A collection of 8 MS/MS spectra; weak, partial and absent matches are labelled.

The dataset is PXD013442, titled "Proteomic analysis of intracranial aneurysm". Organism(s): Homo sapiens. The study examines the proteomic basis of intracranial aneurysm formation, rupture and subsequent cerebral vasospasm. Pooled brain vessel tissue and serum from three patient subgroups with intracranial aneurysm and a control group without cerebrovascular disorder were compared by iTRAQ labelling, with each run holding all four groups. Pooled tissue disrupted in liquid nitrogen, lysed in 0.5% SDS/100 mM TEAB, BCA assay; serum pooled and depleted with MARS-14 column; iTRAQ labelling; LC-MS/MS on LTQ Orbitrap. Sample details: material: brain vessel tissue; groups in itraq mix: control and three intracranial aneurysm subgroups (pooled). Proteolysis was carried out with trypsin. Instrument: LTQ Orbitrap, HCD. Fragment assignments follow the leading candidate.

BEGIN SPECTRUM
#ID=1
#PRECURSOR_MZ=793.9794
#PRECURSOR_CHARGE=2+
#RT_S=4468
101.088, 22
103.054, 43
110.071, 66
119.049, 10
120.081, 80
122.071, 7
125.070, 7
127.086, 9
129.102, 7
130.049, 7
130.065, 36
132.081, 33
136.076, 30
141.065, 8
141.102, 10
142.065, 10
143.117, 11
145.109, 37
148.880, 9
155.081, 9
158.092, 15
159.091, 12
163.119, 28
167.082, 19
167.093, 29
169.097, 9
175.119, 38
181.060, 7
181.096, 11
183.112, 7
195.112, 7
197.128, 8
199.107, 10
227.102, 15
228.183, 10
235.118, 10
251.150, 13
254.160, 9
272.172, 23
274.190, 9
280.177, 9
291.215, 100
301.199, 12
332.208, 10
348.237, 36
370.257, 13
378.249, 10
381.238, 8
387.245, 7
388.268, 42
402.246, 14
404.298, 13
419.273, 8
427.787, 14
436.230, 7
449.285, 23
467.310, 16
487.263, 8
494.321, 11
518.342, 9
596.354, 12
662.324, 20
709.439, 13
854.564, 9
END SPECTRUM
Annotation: imm(H) 110.071, imm(F) 120.081, cleaved tag 145.109, y1-NH3+ 274.190, y1+ 291.215, y2+ 348.237, b2+ 381.238, y3+ 449.285, b3+ 494.321, y4+ 596.354, y5+ 709.439
Candidate peptides:
1) (+144.10)-VHLVGIDIFTGK(+144.10) | 0.99
Calculated monoisotopic mass: 1585.9435 Da
Intensity explained: 34%
Observed mass: 1585.944 Da

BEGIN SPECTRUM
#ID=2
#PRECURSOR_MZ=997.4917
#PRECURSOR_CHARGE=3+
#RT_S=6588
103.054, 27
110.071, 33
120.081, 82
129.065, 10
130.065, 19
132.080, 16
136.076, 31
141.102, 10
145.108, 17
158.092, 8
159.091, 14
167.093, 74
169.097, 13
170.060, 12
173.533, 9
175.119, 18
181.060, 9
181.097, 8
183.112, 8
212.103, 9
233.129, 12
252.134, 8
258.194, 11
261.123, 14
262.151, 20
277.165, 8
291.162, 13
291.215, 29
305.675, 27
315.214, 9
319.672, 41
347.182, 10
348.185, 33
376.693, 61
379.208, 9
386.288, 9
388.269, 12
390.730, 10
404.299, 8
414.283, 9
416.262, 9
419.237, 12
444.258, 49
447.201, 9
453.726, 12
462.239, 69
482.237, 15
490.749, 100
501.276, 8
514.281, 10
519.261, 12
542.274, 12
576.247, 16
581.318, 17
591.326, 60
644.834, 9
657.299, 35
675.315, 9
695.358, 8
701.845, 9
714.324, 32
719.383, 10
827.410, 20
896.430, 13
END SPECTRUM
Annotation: imm(F) 120.081, imm(Y) 136.076, cleaved tag 145.108, y1-NH3+ 158.092, imm(W) 159.091, y1+ 175.119, b2+ 379.208, internal PYW 447.201, a3+ 514.281, b3+ 542.274, internal PYWE 576.247, y5+ 591.326, internal PYWEV 675.315, y6+ 719.383, b7-NH3+ 896.430
Candidate peptides:
1) (+144.10)-AYYNGISLFNNPVPYWEVQPATFR | 0.60
Observed mass: 2989.453 Da

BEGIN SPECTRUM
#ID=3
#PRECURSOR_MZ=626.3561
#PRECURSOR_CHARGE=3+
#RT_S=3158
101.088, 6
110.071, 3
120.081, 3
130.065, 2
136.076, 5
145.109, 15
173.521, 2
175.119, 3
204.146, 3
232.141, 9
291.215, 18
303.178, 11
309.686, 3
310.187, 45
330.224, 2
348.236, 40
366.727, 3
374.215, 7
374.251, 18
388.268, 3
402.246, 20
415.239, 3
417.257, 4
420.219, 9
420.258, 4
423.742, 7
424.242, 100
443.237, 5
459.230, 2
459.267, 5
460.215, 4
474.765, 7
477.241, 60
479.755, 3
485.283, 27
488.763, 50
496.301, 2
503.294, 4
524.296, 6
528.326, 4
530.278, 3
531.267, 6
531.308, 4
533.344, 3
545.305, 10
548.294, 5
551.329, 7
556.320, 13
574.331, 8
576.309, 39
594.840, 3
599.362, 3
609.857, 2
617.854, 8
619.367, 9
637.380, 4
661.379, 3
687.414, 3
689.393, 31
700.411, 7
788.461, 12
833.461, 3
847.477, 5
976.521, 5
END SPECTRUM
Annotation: cleaved tag 145.109, y1+ 175.119, b3++ 310.187, b4++ 366.727, b5-H2O++ 415.239, y4+ 420.219, b5++ 424.242, y5-H2O+ 459.230, y5-NH3+ 460.215, y5+ 477.241, b6-H2O++ 479.755, b6++ 488.763, b7++ 545.305, y6+ 576.309, b8++ 594.840, b3+ 619.367, y7+ 689.393, y8+ 788.461, b5+ 847.477, b6+ 976.521
Candidate peptides:
1) (+144.10)-K(+144.10)SDIDEIVLVGGSTR | 0.99
Calculated monoisotopic mass: 1876.0509 Da
Intensity explained: 57%
Source protein: Endoplasmic reticulum chaperone BiP (HSPA5, P11021)
Observed mass: 1876.046 Da

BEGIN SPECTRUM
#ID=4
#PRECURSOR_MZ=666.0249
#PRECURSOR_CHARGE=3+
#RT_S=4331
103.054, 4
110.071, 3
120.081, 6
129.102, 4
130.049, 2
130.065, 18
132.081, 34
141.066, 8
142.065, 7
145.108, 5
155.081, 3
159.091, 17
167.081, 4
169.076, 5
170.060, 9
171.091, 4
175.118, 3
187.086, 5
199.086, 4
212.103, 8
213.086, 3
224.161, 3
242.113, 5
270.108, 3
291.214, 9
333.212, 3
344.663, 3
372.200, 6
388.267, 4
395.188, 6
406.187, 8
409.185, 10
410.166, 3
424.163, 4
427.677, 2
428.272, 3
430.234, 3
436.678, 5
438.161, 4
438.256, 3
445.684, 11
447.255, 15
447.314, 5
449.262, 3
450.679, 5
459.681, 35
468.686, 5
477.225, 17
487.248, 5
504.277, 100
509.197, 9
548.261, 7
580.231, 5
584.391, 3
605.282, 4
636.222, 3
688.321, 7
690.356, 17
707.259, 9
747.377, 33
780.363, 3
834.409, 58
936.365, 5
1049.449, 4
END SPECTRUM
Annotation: imm(F) 120.081, cleaved tag 145.108, y1+ 175.118, y2++ 224.161, y6++ 438.256, y2+ 447.314, a3+ 449.262, b6+ 780.363
Candidate peptides:
1) (+144.10)-GQFSTDELVAEVEK(+144.10)R | 0.90
Calculated monoisotopic mass: 1995.0517 Da
Intensity explained: 5%
Observed mass: 1995.053 Da

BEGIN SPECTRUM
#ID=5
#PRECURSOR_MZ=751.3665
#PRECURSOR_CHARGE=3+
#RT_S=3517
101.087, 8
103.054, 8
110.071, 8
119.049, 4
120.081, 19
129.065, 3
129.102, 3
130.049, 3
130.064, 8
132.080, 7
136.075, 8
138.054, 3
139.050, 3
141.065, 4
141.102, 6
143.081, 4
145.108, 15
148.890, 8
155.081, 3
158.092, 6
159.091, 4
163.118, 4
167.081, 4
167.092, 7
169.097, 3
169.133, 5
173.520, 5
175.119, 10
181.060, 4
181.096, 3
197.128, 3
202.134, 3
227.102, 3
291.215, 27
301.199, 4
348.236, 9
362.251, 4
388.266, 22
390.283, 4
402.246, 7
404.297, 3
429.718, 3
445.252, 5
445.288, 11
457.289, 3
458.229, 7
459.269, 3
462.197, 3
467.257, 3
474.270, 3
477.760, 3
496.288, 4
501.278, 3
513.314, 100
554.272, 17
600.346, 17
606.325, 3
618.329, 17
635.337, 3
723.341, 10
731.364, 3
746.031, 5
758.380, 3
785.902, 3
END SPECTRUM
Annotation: imm(F) 120.081, imm(Y) 136.075, cleaved tag 145.108, y1-NH3+ 158.092, y1+ 175.119, internal DGK(+144.10) 445.252, y5-NH3+ 496.288, y5+ 513.314, b3+ 554.272, y10++ 618.329
Candidate peptides:
1) (+144.10)-FFDANYDGK(+144.10)DYDPVAAR | 0.90
Calculated monoisotopic mass: 2251.0789 Da
Intensity explained: 40%
Source protein: Microtubule-associated protein RP/EB family member 1 (MAPRE1, Q15691)
Observed mass: 2251.078 Da

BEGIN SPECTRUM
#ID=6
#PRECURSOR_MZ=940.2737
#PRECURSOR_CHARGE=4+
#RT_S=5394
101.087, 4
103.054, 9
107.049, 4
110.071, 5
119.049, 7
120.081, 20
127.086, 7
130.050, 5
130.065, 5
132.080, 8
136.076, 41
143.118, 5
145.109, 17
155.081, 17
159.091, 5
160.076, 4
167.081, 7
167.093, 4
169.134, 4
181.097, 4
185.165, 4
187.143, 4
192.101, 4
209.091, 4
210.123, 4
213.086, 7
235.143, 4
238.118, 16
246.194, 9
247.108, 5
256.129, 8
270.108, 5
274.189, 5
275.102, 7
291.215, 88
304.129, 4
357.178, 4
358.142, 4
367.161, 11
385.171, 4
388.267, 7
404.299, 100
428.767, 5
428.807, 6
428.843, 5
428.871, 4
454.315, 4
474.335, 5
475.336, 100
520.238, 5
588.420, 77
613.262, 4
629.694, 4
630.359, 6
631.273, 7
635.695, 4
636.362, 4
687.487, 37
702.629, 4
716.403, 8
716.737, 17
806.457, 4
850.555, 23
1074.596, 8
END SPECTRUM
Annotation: internal PG-CO 127.086, imm(Y) 136.076, cleaved tag 145.109, internal PG 155.081, internal PGT-H2O 238.118, internal PGT 256.129, y1-NH3+ 274.189, y1+ 291.215, internal EPGT 385.171, y2+ 404.299, y3+ 475.336, y4+ 588.420, b17+++ 635.695, y5+ 687.487, b19+++ 716.403, b19+++ M+1 716.737, y13++ 806.457, y6+ 850.555
Candidate peptides:
1) (+144.10)-EVVPRPRPGVTEATITGLEPGTEYTIYVIALK(+144.10) | 0.90
Calculated monoisotopic mass: 3757.0909 Da
Intensity explained: 69%
Source protein: Fibronectin (FN1, P02751)
Observed mass: 3757.066 Da

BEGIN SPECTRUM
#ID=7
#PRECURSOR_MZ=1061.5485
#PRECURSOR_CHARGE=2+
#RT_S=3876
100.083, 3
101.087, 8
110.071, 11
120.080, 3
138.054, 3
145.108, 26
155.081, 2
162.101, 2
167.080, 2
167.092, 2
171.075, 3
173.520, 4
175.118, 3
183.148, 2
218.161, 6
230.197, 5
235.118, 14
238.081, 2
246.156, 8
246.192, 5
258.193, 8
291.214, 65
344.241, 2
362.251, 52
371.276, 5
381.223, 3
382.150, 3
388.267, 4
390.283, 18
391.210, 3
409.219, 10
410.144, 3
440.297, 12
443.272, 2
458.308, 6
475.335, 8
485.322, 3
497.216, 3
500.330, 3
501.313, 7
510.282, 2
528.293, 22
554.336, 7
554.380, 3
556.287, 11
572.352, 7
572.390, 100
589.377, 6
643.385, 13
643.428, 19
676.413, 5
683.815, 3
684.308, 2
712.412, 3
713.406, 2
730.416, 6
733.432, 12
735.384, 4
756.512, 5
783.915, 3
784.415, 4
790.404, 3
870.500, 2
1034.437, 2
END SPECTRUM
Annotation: cleaved tag 145.108, a1+ 230.197, b1+ 258.193, y1+ 291.214, y2-H2O+ 344.241, y2+ 362.251, b2+ 371.276, b3-H2O+ 440.297, b3+ 458.308, y3+ 475.335, b4-H2O+ 554.336, y4-H2O+ 554.380, b4+ 572.352, y4+ 572.390, b5+ 643.385, y5+ 643.428, b6-H2O+ 712.412, b6+ 730.416, y6+ 756.512
Candidate peptides:
1) (+144.10)-IISNASC(+57.02)TTNC(+57.02)LAPLAK(+144.10) | 0.90
Calculated monoisotopic mass: 2121.1166 Da
Intensity explained: 61%
Source protein: Glyceraldehyde-3-phosphate dehydrogenase (GAPDH, P04406)
Observed mass: 2121.082 Da

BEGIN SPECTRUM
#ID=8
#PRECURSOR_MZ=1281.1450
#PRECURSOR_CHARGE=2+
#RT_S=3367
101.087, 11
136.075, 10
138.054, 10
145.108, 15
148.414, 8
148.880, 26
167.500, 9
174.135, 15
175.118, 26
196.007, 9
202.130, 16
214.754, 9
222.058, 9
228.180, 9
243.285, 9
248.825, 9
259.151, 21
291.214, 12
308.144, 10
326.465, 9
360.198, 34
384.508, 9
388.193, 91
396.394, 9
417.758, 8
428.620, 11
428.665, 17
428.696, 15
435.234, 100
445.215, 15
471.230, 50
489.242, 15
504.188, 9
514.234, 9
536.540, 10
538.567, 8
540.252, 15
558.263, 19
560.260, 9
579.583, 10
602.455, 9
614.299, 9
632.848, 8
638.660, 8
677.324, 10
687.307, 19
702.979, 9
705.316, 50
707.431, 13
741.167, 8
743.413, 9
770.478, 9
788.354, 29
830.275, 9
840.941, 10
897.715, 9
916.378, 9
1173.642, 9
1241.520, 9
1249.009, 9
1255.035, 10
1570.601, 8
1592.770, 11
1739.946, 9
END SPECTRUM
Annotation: imm(Y) 136.075, cleaved tag 145.108, a1+ 174.135, y1+ 175.118, b1+ 202.130, b2+ 259.151, a3+ 360.198, b3+ 388.193, y3+ 435.234, b4-H2O+ 471.230, b4+ 489.242, b5-H2O+ 558.263, a6+ 677.324, b6-H2O+ 687.307, b6+ 705.316, y4+ 707.431, b7-CH4SO+ 788.354
Candidate peptides:
1) (+144.10)-GGETSEM(+15.99)YLIQPDSSVK(+144.10)PYR | 0.90
Calculated monoisotopic mass: 2560.2723 Da
Intensity explained: 53%
Source protein: Fibrinogen beta chain (FGB, P02675)
Observed mass: 2560.275 Da